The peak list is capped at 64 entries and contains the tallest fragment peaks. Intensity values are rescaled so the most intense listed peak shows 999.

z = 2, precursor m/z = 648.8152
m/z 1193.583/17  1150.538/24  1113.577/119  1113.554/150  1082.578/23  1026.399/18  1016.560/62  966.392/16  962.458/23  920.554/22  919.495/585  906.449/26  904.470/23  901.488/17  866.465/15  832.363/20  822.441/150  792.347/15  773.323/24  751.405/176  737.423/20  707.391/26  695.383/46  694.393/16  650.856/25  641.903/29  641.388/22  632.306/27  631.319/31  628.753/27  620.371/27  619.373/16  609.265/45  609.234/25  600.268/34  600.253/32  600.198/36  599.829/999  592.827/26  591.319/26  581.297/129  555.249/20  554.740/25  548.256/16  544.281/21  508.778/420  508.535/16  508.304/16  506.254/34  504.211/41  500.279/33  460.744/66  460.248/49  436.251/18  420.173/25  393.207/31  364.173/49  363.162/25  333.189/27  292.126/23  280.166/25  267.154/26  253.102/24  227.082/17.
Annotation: y3 = 333.189; y5 = 581.297; y6 = 694.393; y7 = 751.405; y8 = 822.441; y9 = 919.495; y9++ = 460.248; y10 = 1016.560; y10++ = 508.778; y9-H2O = 901.488; b3-H3PO4 = 280.166; b9-H3PO4 = 866.465; parent-H3PO4++ = 599.829; int. PPAGL = 436.251
First choice: LS[+79.9663]PPAGLFTSAR [almost certain]
Chemical formula: C55H90N15O19P
Precursor error: -9.0 ppm
Explained intensity: 63%
Backbone bonds with an ion: 7 of 11
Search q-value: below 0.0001
Species: Homo sapiens
Order not shown by the fragments: L1-S2, F8-T9, S10-R12

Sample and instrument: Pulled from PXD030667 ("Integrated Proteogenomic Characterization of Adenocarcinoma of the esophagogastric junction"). The sample was prepared from Homo sapiens. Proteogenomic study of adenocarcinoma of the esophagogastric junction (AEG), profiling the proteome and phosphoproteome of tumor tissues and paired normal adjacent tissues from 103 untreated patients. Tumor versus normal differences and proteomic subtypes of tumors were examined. enzyme=trypsin. Instrument | autoflex.